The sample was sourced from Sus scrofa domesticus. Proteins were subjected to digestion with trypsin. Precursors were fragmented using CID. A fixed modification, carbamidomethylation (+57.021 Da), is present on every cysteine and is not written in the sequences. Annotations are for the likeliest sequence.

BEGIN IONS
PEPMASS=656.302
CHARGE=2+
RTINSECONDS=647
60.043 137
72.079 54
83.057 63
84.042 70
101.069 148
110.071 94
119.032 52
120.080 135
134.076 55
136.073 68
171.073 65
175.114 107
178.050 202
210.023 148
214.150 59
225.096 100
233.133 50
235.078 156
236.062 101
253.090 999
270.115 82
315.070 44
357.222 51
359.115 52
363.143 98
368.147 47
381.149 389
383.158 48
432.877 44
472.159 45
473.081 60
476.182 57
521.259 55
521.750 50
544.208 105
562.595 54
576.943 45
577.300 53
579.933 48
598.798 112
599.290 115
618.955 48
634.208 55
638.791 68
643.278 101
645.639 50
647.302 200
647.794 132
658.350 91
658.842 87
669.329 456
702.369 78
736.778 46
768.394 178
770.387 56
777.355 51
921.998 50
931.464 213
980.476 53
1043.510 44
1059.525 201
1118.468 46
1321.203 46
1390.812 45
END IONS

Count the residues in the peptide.
10 residues.

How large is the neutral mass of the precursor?
By the relation M = (m/z − 1.00728) × 2, M is 1310.589 Da.

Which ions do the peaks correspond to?
| m/z | ion |
|---|---|
| 72.079 | V immonium |
| 84.042 | Q-NH3 immonium |
| 101.069 | Q immonium |
| 110.071 | H immonium |
| 136.073 | Y immonium |
| 175.114 | y1 |
| 225.096 | a2 |
| 235.078 | b2-H2O |
| 253.090 | b2 |
| 363.143 | b3-H2O |
| 381.149 | b3 |
| 521.750 | y8-NH3^2+ |
| 544.208 | b4 |
| 598.798 | y9^2+ |
| 643.278 | b5 |
| 647.302 | prec-H2O^2+ |
| 647.794 | prec-NH3^2+ |
| 669.329 | y5 |
| 768.394 | y6 |
| 931.464 | y7 |
| 1059.525 | y8 |

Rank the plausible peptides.
DHQYVPYAYR
Confidence: 99%
Runners-up: n/a

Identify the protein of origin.
Oviduct-specific glycoprotein (OVGP1, Q28990), residues 315 to 324; number of other genes with the same peptide: 3.